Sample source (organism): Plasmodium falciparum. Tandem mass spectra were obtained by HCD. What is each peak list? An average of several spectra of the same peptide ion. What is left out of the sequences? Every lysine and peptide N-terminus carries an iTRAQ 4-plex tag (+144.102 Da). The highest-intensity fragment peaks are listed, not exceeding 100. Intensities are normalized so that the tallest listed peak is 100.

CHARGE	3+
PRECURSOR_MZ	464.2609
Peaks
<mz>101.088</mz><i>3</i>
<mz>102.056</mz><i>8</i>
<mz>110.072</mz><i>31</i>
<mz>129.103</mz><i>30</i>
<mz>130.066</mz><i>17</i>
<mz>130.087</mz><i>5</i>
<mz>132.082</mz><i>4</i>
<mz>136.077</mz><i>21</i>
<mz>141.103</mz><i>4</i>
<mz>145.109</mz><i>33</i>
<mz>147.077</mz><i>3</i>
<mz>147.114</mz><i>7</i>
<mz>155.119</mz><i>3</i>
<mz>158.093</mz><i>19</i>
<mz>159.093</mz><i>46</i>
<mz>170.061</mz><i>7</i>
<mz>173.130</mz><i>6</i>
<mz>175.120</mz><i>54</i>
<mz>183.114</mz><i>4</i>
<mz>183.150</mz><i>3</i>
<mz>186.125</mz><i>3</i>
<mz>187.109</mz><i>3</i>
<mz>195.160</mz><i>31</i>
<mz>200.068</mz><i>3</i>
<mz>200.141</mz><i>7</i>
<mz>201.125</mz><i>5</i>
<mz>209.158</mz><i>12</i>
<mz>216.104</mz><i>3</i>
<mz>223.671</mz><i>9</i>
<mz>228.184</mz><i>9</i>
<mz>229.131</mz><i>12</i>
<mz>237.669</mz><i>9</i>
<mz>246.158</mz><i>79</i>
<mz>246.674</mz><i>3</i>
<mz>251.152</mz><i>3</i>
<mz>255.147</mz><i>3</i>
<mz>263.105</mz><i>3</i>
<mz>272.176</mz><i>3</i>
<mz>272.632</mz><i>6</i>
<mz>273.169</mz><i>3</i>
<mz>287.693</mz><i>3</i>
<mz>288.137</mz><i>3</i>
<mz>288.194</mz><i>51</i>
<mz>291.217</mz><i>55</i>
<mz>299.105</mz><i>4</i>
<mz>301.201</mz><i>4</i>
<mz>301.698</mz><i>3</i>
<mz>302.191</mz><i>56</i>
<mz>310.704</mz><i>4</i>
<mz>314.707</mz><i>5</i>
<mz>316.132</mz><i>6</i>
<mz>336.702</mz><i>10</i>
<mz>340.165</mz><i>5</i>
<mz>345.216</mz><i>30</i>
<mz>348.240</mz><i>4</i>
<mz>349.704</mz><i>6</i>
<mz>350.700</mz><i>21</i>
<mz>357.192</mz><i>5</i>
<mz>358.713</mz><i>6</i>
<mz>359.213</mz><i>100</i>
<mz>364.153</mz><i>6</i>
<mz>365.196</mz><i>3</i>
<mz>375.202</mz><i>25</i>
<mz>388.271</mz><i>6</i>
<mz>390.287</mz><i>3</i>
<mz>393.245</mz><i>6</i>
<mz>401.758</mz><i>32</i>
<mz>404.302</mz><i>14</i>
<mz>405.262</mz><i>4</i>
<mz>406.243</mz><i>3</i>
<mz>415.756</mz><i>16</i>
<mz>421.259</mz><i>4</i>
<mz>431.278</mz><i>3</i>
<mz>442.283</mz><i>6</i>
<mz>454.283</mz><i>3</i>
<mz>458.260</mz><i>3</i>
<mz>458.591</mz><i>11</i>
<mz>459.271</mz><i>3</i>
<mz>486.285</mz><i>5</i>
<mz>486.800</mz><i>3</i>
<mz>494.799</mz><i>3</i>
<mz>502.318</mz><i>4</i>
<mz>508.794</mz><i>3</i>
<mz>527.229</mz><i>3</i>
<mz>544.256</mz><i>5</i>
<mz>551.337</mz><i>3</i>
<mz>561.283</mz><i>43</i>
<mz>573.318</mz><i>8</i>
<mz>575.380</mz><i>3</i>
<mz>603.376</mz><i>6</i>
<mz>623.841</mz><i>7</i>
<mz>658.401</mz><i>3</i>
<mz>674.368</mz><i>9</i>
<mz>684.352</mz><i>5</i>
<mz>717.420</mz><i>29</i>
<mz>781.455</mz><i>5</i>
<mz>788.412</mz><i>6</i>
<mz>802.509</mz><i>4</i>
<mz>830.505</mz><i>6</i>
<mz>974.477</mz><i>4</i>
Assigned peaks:
- 175.120: y1 +R
- 246.158: y2 +A
- 375.202: y3 +E
- 561.283: y4 +W
- 674.368: y5 +I
- 788.412: y6 +N
- 974.477: y8 +GE
- 209.158: b1^2 +K
- 237.669: b2^2 +G
- 603.376: b3 +E
- 302.191: b3^2
- 717.420: b4 +N
- 359.213: b4^2
- 830.505: b5 +I
- 415.756: b5^2
- 508.794: b6^2 +W
- 573.318: b7^2 +E
- 158.093: y1-17
- 229.131: y2-17
- 357.192: y3-18
- 544.256: y4-17
- 272.632: y4-17^2
- 350.700: b4-17^2
- 575.380: a3
- 802.509: a5
- 458.260: parent-18^3
- 458.591: parent-17^3
- 288.137: WE-28 internal
- 316.132: WE internal
- 102.056: imm(E)
- 159.093: imm(W)
- 145.109: tag ion
Top hit: KGENIWEAR
How sure: secure, 99%
Competing matches: none close
PTMs: only the fixed ones; Calculated monoisotopic mass: 1389.7608 Da; Residues whose order the peaks leave open: none